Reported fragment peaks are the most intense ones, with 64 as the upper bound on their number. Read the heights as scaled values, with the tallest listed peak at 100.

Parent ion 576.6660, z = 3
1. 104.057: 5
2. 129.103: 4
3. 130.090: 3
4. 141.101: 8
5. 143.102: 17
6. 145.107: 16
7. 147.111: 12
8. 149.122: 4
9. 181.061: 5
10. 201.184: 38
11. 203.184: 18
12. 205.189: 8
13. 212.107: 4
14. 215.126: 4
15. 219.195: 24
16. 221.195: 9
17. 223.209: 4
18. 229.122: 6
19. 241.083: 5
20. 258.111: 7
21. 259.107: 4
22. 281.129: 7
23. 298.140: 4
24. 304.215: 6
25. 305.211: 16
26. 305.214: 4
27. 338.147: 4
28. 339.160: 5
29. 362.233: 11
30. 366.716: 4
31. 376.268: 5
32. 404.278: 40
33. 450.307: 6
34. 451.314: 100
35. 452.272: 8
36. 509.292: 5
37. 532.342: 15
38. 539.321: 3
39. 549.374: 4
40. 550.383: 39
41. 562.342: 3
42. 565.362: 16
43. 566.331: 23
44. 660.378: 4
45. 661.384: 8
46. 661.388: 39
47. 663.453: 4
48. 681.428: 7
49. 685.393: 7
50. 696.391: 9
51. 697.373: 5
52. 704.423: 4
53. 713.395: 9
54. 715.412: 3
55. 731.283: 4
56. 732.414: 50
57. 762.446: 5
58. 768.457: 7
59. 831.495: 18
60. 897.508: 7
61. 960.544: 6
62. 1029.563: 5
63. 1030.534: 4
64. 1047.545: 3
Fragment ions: 258.111 (internal QE); 305.214 (tag ion); 404.278 (b1); 451.314 (y1); 532.342 (b2); 550.383 (y2); 661.384 (b3); 681.428 (y3); 704.423 (a4); 732.414 (b4); 768.457 (y4); 831.495 (b5); 897.508 (y5); 960.544 (b6); 1029.563 (b7-H2O); 1030.534 (b7-NH3); 1047.545 (b7)
ID: [iTRAQ8plex]-VQEAVESMVK[iTRAQ8plex], almost certain
Mods: an iTRAQ 8-plex tag on the N-terminus and an iTRAQ 8-plex tag on K10 | Theoretical neutral mass: 1726.9749 Da | Precursor error: +0.7 ppm | Protein: Protein FAM136A (FAM136A, Q96C01) | Precursor neutral mass: 1726.976 Da | Residues the ladder does not order: none

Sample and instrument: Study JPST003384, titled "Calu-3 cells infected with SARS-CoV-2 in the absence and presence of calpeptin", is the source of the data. The sample is from Homo sapiens. Recorded for this sample: strain: Calu-3; material: cells. The digest was prepared with trypsin. The mass spectrometer used for acquisition was TripleTOF 5600.